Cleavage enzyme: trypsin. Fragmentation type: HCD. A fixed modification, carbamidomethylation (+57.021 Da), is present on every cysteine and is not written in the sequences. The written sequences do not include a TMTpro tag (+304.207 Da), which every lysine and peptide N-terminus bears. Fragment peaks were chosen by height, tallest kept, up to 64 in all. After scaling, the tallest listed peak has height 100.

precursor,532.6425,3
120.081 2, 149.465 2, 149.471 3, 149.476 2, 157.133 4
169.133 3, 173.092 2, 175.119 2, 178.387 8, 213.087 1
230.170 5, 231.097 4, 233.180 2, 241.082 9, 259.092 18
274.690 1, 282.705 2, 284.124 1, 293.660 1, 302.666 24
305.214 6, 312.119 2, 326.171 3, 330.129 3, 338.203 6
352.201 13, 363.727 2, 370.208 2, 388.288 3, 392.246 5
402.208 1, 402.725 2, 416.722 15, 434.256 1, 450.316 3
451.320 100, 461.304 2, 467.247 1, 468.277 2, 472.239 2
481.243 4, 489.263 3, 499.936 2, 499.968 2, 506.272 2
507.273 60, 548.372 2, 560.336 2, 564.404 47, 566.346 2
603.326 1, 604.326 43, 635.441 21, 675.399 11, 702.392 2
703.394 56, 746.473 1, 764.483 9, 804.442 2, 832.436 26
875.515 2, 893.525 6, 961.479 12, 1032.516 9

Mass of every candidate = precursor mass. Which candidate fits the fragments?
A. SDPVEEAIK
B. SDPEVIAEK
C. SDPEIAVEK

A, namely SDPVEEAIK. Totals of matched b and y ions: 13 for A, 6 for B and 4 for C.

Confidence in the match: 0.99
Fragment matches: {"y1": 451.320, "y2": 564.404, "y2^2": 282.705, "y3": 635.441, "y4": 764.483, "y5": 893.525, "b1": 392.246, "b2": 507.273, "b3": 604.326, "b4": 703.394, "b5": 832.436, "b6": 961.479, "b7": 1032.516, "y4-H2O": 746.473, "y5-H2O": 875.515, "b2-H2O": 489.263, "a4": 675.399, "a5": 804.442, "internal DP": 213.087, "internal EE-CO": 231.097, "internal EE-H2O": 241.082, "internal EE": 259.092, "internal EEA-H2O": 312.119, "internal PVE": 326.171, "internal EEA": 330.129, "cleaved tag": 305.214}